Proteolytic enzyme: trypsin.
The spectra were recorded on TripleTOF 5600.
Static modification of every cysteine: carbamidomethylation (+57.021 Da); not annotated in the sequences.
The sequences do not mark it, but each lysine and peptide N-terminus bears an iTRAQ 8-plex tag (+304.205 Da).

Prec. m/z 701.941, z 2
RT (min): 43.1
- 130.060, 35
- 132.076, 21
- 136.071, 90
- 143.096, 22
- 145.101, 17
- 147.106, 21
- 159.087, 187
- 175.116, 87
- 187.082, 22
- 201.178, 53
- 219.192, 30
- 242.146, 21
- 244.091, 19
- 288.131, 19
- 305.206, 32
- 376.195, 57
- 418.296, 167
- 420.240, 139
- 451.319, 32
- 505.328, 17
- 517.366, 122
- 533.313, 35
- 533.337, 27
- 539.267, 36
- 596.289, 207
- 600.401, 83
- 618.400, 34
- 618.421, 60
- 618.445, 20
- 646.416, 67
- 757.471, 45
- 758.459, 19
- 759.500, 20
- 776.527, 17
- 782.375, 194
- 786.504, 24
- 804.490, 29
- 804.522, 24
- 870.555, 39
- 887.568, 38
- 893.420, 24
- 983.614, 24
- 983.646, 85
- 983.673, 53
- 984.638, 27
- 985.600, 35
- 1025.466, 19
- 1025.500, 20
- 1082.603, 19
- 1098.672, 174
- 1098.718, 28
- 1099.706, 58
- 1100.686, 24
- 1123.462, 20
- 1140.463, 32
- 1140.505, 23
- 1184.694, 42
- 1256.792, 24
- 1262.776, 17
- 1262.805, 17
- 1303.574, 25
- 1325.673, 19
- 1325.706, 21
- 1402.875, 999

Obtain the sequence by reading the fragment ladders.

The uncharged mass of the precursor at m/z 701.941 (2+) is 1401.867 Da.

y ladder as read from the C-terminus, with water plus a proton (19.018) as the base:
y1 175.116: +156.098 = R
y? 757.471: +582.355 = a gap, left open
y? 870.555: +113.084 = L/I
Subtract the last y ion from the whole peptide (MH+): 532.32 = a gap (could be D + L/I, or E + V, after taking off the terminal +304.21, in either order)

Starting from a proton (1.007), the b series reads from the N-terminus:
b1 420.240: +419.233 = D with the terminal +304.21
b2 533.313: +113.073 = L/I
b3 646.416: +113.103 = L/I
b4 759.500: +113.084 = L/I
b5 887.568: +128.068 = Q
b7 1099.706: +212.138 = a gap (could be L/I + V, in either order)
From the last b ion up to MH+ less water: 285.16 = a gap (could be E + R, or V + W, in either order)

The complement of y 175.116 lies 129.06 from b 1099.706: E

Result: DLLLQ[212.138]ER, incomplete where a mass is shown. I and L are not distinguished.

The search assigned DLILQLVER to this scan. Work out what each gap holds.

LV accounts for the 212.138 gap (calc. 212.152).
Whole peptide: calculated 1401.850 Da, measured 1401.867.

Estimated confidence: 0.99
Peak identities: 175.116 is y1, 420.240 is b1, 505.328 is a2, 533.313 is b2, 618.421 is a3, 646.416 is b3, 757.471 is y6, 759.500 is b4, 870.555 is y7, 887.568 is b5, 983.614 is y8, 1099.706 is b7, 1402.875 is precursor